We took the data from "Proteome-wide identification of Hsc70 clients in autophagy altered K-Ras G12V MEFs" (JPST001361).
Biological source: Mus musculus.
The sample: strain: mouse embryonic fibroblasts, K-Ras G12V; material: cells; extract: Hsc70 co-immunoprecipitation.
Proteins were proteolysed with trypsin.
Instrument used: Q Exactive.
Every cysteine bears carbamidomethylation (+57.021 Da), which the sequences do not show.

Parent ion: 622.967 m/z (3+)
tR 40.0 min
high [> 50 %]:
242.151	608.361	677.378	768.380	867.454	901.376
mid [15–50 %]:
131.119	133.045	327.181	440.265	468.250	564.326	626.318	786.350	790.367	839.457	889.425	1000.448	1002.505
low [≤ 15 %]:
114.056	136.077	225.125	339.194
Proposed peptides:
1. (+42.01)-AGRLPACVVDCGTGYTK [confident]
Mods: acetylation on the N-terminus | Calculated mass: 1865.8764 Da | Protein's organism: Mus musculus | Order not fixed by the main ion series: G2-R3, P5-A6, G12-T13, G14-K17
Fragment annotation: b7 768.380, b6 608.361, y8 901.376, b8 867.454, immonium C(cam) 133.045, b4 440.265, y9 1000.448, a8 839.457, y7 786.350, y6 626.318, b3 327.181, y4 468.250, b1 114.056, immonium Y 136.077